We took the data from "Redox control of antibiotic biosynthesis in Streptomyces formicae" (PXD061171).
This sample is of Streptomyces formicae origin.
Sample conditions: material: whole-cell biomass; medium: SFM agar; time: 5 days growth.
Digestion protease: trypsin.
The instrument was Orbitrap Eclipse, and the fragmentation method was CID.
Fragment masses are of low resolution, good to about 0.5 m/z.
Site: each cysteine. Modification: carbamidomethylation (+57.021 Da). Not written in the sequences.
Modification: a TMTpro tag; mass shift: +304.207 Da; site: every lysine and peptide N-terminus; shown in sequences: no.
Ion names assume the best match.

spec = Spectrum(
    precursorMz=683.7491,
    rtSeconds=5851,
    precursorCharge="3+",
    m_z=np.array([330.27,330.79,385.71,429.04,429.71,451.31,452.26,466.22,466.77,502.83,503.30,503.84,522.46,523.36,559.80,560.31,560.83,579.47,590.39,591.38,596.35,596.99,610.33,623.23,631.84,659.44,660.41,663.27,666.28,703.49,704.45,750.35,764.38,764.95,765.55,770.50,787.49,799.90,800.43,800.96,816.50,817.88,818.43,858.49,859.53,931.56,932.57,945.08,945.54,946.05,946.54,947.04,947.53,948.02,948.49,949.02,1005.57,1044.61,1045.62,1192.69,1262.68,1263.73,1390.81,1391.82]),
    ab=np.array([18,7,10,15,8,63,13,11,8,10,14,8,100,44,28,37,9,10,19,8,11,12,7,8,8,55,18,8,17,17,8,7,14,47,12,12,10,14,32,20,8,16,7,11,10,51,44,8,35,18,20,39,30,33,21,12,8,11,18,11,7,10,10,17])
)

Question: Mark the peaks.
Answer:
m/z 522.46: y_2
m/z 451.31: y_1
m/z 659.44: y_3
m/z 931.56: b_6
m/z 523.36: y_2 13C
m/z 560.31: y_7++
m/z 800.43: b_12++
m/z 590.39: b_3
m/z 330.27: y_3++
m/z 660.41: y_3 13C
m/z 703.49: b_4
m/z 503.30: y_6++
m/z 764.38: b_11++
m/z 452.26: y_1 13C
m/z 770.50: y_4-NH3
m/z 858.49: y_5
m/z 466.22: b_6++
m/z 1044.61: b_7
m/z 596.35: b_8++
m/z 787.49: y_4
m/z 1390.81: b_10
m/z 1005.57: y_6
m/z 591.38: b_3 13C
m/z 704.45: b_4 13C
m/z 816.50: b_5
m/z 631.84: b_9++
m/z 1262.68: b_9

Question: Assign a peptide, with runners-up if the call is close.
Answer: TALILDIFAQHAK (prob. 99%)

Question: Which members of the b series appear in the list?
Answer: b3, b4, b5, b6, b7, b8, b9, b10, b11 and b12.

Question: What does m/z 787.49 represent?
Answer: Peak at m/z 787.49, assigned y_4: the last 4 residues (QHAK), charge 1+.